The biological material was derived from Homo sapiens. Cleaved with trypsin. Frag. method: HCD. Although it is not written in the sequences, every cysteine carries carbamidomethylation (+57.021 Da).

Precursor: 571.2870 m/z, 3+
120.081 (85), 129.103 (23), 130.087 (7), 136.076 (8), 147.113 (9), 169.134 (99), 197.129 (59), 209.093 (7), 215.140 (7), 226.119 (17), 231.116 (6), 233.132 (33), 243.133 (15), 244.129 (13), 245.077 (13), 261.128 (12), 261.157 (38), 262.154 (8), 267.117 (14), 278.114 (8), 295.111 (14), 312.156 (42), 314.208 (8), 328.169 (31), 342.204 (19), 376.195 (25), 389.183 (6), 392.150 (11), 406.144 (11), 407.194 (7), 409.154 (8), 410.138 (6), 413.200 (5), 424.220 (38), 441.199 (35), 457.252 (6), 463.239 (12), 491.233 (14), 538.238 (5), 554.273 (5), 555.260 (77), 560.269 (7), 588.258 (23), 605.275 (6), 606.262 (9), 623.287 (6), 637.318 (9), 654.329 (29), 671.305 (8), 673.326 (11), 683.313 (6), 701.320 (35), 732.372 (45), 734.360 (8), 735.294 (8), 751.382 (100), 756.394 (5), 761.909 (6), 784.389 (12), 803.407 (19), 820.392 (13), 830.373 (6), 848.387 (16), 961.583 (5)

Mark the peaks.
147.11,y1 +K
261.16,y2 +N
424.22,y3 +Y
555.26,y4 +M
654.33,y5 +V
751.38,y6 +P
376.20,y6 2+
261.13,b2 +M(ox)L
457.25,b4 +PV
701.32,b6 +DE
848.39,b7 +F
129.10,y1-H2O
130.09,y1-NH3
244.13,y2-NH3
407.19,y3-NH3
538.24,y4-NH3
734.36,y6-NH3
197.13,b2-CH4SO
637.32,b6-CH4SO
683.31,b6-H2O
784.39,b7-CH4SO
830.37,b7-H2O
233.13,a2
673.33,a6
820.39,a7
231.12,internal VM
245.08,internal DE
267.12,internal MY-CO
278.11,internal YN
295.11,internal MY
312.16,internal PVD
328.17,internal PVM
409.15,internal MYN
441.20,internal PVDE
491.23,internal PVMY
605.28,internal PVMYN
120.08,immonium F
136.08,immonium Y

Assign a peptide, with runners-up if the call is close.
1) M(ox)LPVDEFLPVMYNK (confidence 99%)

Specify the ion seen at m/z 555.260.
m/z 555.260 is assigned as y4, that is, the last 4 residues (MYNK), charge 1+.

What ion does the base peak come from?
m/z 751.382 is due to y6, that is, the last 6 residues (PVMYNK), charge 1+.